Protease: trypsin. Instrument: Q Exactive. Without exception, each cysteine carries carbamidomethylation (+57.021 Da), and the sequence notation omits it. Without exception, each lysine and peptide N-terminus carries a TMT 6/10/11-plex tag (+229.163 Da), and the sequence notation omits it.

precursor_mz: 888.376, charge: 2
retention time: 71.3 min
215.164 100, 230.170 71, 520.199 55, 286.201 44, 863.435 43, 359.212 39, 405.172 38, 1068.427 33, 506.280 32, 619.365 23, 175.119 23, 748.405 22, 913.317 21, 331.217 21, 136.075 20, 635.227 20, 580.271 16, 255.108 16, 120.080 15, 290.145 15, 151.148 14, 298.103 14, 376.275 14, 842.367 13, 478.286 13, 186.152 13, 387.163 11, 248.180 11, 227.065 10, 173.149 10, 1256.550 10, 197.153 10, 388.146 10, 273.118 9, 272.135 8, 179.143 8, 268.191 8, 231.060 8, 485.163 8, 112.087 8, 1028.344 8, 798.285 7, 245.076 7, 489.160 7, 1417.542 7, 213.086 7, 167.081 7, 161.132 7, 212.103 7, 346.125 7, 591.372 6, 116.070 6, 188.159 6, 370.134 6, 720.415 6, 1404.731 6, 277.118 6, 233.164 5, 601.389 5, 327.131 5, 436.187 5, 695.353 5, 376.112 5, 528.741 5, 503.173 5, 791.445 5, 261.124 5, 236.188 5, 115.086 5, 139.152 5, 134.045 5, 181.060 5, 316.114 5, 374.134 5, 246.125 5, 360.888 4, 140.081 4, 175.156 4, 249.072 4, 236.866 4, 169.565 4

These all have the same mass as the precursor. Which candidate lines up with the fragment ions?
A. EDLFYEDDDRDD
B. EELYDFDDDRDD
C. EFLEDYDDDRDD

C, sequence EFLEDYDDDRDD. Series b and y, matched ions: 8 for A, 8 for B and 14 for C.

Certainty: confident
Annotation: 112.09 (immonium R-NH3); 120.08 (immonium F); 134.05 (y(1)); 136.08 (immonium Y); 230.17 (cleaved tag); 231.06 (y(2)-H2O); 249.07 (y(2)); 331.22 (a(1)); 359.21 (b(1)); 387.16 (y(3)-H2O); 388.15 (y(3)-NH3); 405.17 (y(3)); 478.29 (a(2)); 503.17 (y(4)-NH3); 506.28 (b(2)); 520.20 (y(4)); 591.37 (a(3)); 619.37 (b(3)); 635.23 (y(5)); 720.42 (a(4)); 748.41 (b(4)); 863.44 (b(5)); 913.32 (y(7)); 1028.34 (y(8)); 1256.55 (b(8)); 1417.54 (y(11))